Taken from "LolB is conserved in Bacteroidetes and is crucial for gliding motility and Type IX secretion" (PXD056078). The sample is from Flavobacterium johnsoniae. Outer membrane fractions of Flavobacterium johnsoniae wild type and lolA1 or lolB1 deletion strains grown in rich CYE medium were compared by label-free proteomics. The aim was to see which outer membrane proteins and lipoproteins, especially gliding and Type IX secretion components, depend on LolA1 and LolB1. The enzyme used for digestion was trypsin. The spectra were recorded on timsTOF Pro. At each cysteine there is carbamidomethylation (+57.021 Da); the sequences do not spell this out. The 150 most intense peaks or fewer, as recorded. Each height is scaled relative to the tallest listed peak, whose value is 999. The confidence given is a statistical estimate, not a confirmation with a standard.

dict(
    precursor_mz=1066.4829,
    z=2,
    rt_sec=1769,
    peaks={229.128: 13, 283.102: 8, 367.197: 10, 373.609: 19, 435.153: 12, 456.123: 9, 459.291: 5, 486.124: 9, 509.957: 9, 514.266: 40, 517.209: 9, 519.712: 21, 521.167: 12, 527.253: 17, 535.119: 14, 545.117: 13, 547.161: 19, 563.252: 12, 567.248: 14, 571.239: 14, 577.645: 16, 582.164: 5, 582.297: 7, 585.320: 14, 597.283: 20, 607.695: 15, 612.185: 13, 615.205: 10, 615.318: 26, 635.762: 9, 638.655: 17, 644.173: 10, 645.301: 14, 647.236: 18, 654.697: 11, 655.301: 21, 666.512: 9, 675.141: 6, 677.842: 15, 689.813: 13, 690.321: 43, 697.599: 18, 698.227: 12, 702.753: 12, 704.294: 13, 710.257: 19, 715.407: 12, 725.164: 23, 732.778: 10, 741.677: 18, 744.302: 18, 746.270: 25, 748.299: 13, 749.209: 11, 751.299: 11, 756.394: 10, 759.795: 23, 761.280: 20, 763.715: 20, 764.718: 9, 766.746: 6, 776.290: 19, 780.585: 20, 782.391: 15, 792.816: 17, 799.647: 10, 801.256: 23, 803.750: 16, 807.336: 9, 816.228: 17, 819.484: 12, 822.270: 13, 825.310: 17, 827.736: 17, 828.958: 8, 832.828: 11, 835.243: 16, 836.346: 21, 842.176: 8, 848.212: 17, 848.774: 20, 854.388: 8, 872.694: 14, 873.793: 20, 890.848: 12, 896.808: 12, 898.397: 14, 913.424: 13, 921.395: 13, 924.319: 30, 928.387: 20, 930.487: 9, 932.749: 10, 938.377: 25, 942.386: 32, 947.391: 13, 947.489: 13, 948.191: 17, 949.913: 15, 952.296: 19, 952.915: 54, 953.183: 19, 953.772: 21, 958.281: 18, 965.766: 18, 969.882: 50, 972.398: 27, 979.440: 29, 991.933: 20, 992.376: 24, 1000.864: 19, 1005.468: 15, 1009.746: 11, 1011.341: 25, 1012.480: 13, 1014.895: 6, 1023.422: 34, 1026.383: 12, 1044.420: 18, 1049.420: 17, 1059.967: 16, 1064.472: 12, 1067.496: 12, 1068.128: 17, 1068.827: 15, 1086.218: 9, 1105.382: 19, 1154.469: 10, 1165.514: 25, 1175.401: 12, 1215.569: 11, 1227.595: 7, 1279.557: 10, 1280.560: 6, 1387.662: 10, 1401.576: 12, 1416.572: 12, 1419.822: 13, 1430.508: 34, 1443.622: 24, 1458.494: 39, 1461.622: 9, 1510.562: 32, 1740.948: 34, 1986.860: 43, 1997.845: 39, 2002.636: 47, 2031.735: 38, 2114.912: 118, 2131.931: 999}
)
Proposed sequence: NINGQYYNTSM(+15.99)NTTFGYK
Match confidence: probable
Lower-ranked matches: none found
Modified residues: oxidation on M11; Calculated mass: 2130.9317 Da; Precursor error: +9.2 ppm; Explained intensity: 35%; Backbone bonds with an ion: 10 of 17; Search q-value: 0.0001; Protein: Iron complex outermembrane recepter protein (SAMN05444388_10372, A0A1M5KGD8); Precursor neutral mass: 2130.951 Da
Fragment ions: 367.197 = y3; 514.266 = y4; 527.253 = b5; 615.318 = y5; 690.321 = b6; 836.346 = b7-NH3; 952.915 = y16++; 1064.472 = y9; 1165.514 = y10; 1215.569 = y11-CH4SO; 1279.557 = y11; 1280.560 = y11 13C; 1416.572 = b12; 2131.931 = precursor